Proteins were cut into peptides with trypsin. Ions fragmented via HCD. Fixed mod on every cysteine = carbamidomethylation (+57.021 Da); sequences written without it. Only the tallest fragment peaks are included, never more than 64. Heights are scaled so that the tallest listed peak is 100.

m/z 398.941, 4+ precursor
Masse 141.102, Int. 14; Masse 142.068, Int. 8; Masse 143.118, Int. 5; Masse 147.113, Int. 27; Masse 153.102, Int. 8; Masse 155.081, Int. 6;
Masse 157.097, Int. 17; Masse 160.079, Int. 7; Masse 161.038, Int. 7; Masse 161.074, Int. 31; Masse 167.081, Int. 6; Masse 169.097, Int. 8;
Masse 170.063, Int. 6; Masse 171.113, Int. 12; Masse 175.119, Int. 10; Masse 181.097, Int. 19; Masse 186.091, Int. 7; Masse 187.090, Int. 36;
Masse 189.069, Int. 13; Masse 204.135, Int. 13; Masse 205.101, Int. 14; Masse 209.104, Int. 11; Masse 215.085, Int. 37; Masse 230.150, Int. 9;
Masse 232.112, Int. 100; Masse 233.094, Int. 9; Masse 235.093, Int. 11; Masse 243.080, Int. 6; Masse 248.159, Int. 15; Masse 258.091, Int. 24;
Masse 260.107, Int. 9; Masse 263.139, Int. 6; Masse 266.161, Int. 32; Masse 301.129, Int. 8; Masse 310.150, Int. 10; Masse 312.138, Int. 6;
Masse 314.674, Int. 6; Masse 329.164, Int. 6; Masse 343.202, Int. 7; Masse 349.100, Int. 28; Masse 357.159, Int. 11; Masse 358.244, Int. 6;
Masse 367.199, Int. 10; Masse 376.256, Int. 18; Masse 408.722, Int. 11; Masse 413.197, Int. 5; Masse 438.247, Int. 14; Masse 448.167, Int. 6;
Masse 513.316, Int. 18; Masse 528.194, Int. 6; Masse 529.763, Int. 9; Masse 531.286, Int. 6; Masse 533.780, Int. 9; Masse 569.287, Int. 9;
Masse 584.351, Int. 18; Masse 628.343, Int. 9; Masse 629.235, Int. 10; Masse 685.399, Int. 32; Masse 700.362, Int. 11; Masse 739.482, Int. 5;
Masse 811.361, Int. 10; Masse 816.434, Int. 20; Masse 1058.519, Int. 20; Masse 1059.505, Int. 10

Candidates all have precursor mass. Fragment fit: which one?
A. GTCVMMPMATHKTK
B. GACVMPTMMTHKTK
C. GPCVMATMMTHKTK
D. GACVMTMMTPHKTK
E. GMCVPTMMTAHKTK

E. A count of matched b and y ions gives 8 for A, 4 for B, 5 for C, 4 for D and 12 for E.

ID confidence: very high
Assigned peaks:
y1	147.113
y2	248.159
y3	376.256
y4	513.316
y5	584.351
y6	685.399
y6 2+	343.202
y7	816.434
y7 2+	408.722
b2	189.069
b3	349.100
b4	448.167
y2-H2O	230.150
y3-H2O	358.244
a2	161.074
internal TAH	310.150
internal CVP	357.159
internal TAHK	438.247